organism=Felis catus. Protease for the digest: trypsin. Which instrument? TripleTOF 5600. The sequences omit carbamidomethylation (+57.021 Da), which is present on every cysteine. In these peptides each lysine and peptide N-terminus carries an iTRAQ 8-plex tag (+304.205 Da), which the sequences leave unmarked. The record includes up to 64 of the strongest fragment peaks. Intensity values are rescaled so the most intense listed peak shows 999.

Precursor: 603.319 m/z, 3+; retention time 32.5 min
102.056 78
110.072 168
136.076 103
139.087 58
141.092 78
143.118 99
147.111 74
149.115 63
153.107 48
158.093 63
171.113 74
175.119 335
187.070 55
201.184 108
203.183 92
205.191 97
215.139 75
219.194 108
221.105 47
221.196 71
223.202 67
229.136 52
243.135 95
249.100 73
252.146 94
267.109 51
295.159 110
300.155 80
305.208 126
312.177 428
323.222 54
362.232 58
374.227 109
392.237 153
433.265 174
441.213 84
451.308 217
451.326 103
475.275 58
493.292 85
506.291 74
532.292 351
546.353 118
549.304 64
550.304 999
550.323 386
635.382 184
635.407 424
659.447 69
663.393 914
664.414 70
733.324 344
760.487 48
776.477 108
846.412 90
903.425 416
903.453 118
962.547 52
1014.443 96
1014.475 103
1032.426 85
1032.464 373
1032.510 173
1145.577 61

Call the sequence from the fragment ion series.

The uncharged mass of the precursor at m/z 603.319 (3+) is 1806.935 Da.

y-ion series, C-terminus onward, starting at 19.018 (water plus a proton):
y1 175.119: +156.101 = R
y2 312.177: +137.058 = H
y3 441.213: +129.036 = E
y5 733.324: +292.111 = a gap that could be E + Y
y6 846.412: +113.088 = L/I
y7 903.425: +57.013 = G
y8 1032.464: +129.039 = E
Subtracting the last y ion from MH+: 775.48 = residues left unassigned

With a proton (1.007) as the starting point, the b ladder from the N-terminus reads:
b1 392.237: +391.230 = S with the terminal +304.21
b2 493.292: +101.055 = T
b3 550.304: +57.012 = G
b4 663.393: +113.089 = L/I
b5 776.477: +113.084 = L/I
b 962.547: +186.070 = a gap that could be W, or A + D, or E + G

Partial sequence: STGLLEGL(292.111 Da)EHR. Leu and Ile weigh the same, so both are written L.

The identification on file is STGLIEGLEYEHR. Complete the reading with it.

EY weighs 292.106, for the gap of 292.111.
Calculated mass 1806.942 Da; observed 1806.935 Da.

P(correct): 0.99
Ions assigned:
immonium H 110.072
immonium Y 136.076
internal GL-CO 143.118
y1-NH3 158.093
internal GL 171.113
y1 175.119
internal EG 187.070
internal IE-CO 215.139
internal IE 243.135
internal EH 267.109
internal IEG 300.155
whole tag 305.208
y2 312.177
b1 392.237
y3 441.213
b2-H2O 475.275
b2 493.292
b3-H2O 532.292
b3 550.304
b4 663.393
y5 733.324
b5 776.477
y6 846.412
y7 903.425
b7 962.547
y8-H2O 1014.475
y8 1032.464
y9 1145.577